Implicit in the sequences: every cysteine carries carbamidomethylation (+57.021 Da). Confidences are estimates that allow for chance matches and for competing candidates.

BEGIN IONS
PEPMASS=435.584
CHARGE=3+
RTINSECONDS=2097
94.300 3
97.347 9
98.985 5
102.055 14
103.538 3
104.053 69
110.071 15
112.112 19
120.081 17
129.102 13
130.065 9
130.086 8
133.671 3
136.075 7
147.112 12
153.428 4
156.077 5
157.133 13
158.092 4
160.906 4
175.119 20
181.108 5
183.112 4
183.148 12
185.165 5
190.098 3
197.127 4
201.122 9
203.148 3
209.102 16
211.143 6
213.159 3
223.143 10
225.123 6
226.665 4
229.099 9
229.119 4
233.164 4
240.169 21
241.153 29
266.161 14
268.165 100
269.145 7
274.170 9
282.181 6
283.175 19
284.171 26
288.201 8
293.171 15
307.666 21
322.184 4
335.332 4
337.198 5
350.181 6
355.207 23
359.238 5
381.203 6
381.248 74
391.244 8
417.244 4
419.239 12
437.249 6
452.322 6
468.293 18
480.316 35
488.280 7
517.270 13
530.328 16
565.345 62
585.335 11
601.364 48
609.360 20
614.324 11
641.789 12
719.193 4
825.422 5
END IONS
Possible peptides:
* [Delta:H(2)C(2)]-LQIVEMPLAHK (prob. 0.90)
Monoisotopic mass: 1303.7322 Da; Bond coverage: 9 of 10; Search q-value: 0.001; Protein match: Serpin H1 (SERPINH1, A0A8C0SYC6); Organism: Canis lupus; Neutral mass: 1303.730 Da; Order taken from the database: L1-Q2
Marked peaks: {"y1": 147.112, "y2": 284.171, "y3": 355.207, "y4": 468.293, "y5": 565.345, "y5^2+": 283.175, "y7": 825.422, "b2": 268.165, "b3": 381.248, "b4": 480.316, "b5": 609.360, "y1-18": 129.102, "y1-17": 130.086, "y2-18": 266.161, "y3-18": 337.198, "a1": 112.112, "a2": 240.169, "a4": 452.322, "internal AH-28": 181.108, "internal PL-28": 183.148, "internal IV-28": 185.165, "internal VE-28": 201.122, "internal AH": 209.102, "internal PL": 211.143, "internal IV": 213.159, "internal MP": 229.099, "internal VE": 229.119, "internal PLA": 282.181, "internal LAH": 322.184, "internal PLAH": 419.239, "imm E": 102.055, "imm M": 104.053, "imm H": 110.071}

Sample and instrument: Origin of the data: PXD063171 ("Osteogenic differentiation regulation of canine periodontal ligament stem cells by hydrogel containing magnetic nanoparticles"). organism=Canis lupus lupus. Proteins extracted in urea/TEAB with protease inhibitor (EasyPep kit), reduced with TCEP, alkylated with iodoacetamide, digested 3 h, cleaned up, dried and resuspended in 0.1% formic acid; analysed on a Q Exactive. Conditions of this sample: material: periodontal ligament stem cells. Peptides were produced with trypsin as the protease. The instrument used was Q Exactive.